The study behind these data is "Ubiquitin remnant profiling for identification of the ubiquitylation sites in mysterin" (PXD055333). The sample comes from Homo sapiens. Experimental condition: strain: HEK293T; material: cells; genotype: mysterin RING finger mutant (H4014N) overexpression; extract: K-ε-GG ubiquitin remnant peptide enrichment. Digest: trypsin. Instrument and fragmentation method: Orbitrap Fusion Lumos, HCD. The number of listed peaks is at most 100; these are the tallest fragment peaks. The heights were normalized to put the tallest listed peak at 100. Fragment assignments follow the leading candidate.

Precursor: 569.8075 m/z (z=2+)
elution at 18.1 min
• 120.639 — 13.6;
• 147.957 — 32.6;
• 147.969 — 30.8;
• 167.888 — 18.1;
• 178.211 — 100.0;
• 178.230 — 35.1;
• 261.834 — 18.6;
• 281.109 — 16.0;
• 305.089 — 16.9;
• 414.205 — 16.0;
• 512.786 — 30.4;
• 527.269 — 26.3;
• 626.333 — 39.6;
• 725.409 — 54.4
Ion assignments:
527.269: y_5
626.333: y_6
725.409: y_7
512.786: y_9^2
414.205: b_3
First choice: NGK[GG]VVTHGGR, 90%
PTMs: a diglycine remnant of ubiquitin on K3; Elemental formula: C46H79N19O15; Monoisotopic mass: 1137.6003 Da; Precursor mass error: +0.1 ppm; Intensity explained: 37%; Species: Homo sapiens; Precursor neutral mass: 1137.600 Da; Order taken from the database: G2-K3, T6-R10